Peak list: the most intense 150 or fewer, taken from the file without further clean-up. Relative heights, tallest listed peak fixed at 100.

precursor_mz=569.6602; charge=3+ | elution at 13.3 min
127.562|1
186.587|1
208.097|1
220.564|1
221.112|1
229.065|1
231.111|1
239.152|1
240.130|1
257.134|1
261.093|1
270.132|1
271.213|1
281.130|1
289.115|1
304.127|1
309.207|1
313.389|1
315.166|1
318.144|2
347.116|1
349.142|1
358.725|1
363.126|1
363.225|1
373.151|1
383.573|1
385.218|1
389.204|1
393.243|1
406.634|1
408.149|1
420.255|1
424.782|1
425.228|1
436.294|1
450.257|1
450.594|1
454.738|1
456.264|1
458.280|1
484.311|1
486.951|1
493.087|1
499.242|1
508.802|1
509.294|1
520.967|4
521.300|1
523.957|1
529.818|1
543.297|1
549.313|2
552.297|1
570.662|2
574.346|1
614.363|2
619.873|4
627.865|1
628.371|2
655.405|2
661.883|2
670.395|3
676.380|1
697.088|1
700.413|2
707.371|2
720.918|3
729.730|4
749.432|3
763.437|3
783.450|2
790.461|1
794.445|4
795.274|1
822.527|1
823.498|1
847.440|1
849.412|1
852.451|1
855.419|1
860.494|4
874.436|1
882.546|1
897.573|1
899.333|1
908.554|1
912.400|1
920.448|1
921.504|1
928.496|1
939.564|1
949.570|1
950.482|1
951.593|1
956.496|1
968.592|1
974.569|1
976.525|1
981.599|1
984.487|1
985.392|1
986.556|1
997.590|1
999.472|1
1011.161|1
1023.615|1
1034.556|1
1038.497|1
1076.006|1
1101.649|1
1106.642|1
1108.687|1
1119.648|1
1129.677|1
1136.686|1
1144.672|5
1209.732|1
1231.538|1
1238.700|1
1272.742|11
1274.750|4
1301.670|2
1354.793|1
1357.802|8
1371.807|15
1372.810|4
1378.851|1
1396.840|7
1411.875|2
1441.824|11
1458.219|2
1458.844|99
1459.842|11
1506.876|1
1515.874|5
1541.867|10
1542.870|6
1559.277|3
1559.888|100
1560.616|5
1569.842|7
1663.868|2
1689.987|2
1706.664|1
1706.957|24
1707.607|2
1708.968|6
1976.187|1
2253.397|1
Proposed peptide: FTSVQKRAIRTLWT
Posterior probability: 99%
Also possible: none close
PTMs: none; Formula: C78H127N23O20; Calculated mass: 1705.9628 Da; Protein match: Phosphoglycerate mutase 1 (Pgam1, Q9DBJ1); Location: 56-69; Observed mass: 1705.959 Da
Fragment annotation:
676.380 y5
860.494 y7
508.802 y8^2
1144.672 y9
1272.742 y10
1371.807 y11
1458.844 y12
486.951 y12^3
1559.888 y13
794.445 b13^2
627.865 y10-H2O^2
628.371 y10-NH3^2
1354.793 y11-NH3
1441.824 y12-NH3
720.918 y12-H2O^2
1541.867 y13-H2O
231.111 b2-H2O
318.144 b3-H2O
1706.957 precursor
315.166 internal SVQ
1372.810 y11 iso1
1459.842 y12 iso1
1542.870 y13-H2O iso1

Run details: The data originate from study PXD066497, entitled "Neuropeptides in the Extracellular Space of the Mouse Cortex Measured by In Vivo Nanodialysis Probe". The biological material was derived from Mus musculus. Protease digestion: not performed. Instrument = timsTOF Pro.